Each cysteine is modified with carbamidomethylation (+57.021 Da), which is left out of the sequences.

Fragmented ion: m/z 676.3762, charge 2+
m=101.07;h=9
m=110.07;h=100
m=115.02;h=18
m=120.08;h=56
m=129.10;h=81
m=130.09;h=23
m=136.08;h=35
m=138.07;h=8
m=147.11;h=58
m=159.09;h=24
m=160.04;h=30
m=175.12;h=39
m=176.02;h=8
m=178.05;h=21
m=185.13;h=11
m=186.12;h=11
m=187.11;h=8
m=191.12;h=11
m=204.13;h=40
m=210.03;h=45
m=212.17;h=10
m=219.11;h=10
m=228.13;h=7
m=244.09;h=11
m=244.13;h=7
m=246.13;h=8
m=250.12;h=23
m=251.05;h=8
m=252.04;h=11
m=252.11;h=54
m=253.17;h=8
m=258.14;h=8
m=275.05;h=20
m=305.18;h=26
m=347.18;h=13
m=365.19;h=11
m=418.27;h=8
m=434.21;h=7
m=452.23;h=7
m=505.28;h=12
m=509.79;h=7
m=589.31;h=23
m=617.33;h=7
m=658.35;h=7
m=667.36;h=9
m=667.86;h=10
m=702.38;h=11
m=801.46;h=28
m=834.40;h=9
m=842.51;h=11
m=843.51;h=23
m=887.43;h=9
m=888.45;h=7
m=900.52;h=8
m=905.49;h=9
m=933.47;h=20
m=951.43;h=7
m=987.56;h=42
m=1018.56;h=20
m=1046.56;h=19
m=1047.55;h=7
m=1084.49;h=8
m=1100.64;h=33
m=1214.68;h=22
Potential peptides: {"HNLSVVLGQSAAR": 0.99}
Chemical formula: C57H98N20O18 | Explained intensity: 34% | Bonds covered: 8 of 12 | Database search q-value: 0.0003 | Observed mass: 1350.738 Da
Marked peaks:
m/z 110.07: immonium H
m/z 252.11: b2
m/z 987.56: y10
m/z 175.12: y1
m/z 1100.64: y11
m/z 801.46: y8
m/z 589.31: y6
m/z 1214.68: y12
m/z 347.18: b3-H2O
m/z 702.38: y7
m/z 365.19: b3
m/z 667.86: p-NH3^2
m/z 667.36: p-H2O^2
m/z 101.07: immonium Q
m/z 900.52: y9
m/z 452.23: b4
m/z 434.21: b4-H2O

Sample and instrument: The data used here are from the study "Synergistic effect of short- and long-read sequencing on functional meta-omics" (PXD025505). Recorded for this sample: organism: human gut metagenome; material: feces; clinical group: healthy; extract: protein fraction from sequential DNA/RNA/protein extraction, in-gel tryptic digest. Digestion enzyme: trypsin. The mass spectrometer used for acquisition was Q Exactive HF.